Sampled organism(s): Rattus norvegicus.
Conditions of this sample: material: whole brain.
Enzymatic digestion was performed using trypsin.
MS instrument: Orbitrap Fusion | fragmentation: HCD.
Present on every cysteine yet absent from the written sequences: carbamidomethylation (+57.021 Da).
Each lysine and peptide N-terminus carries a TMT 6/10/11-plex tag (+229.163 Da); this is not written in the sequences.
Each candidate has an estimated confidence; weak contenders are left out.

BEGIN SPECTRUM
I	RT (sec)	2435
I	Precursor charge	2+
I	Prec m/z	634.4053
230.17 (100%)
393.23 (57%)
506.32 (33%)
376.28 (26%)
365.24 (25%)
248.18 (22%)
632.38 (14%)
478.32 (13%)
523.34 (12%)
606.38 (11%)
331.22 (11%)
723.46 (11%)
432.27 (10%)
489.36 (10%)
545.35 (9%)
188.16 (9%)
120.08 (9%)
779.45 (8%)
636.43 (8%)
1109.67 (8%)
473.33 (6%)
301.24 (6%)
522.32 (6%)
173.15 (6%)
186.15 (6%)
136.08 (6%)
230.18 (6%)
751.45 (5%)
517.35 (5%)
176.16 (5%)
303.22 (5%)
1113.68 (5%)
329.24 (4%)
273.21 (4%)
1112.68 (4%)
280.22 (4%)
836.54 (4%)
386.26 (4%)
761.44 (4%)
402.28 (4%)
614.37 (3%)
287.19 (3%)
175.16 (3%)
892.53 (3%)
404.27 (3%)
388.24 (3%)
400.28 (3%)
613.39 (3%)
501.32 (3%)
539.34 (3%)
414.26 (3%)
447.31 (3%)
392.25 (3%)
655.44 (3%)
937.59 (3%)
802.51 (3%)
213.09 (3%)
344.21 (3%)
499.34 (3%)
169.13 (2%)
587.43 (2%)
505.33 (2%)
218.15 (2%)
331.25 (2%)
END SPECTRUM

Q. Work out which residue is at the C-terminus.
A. Lysine, i.e. K.

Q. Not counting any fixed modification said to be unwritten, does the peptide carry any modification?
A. No, there is none to report.

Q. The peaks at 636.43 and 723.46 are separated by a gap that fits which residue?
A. The residue matching the gap of 87.03 is serine (S), residue mass 87.03.

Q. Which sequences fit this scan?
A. TTLSFLK - 0.99

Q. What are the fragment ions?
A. 120.08 (immonium F), 230.17 (whole tag), 303.22 (a1), 331.22 (b1), 376.28 (y1), 404.27 (a2), 414.26 (b2-H2O), 432.27 (b2), 489.36 (y2), 517.35 (a3), 545.35 (b3), 614.37 (b4-H2O), 632.38 (b4), 636.43 (y3), 723.46 (y4), 751.45 (a5), 761.44 (b5-H2O), 779.45 (b5), 836.54 (y5), 892.53 (b6), 937.59 (y6)

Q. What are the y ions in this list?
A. y1, y2, y3, y4, y5 and y6.

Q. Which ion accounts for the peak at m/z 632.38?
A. The signal at m/z 632.38 corresponds to b4, namely the first 4 residues (TTLS), charge 1+.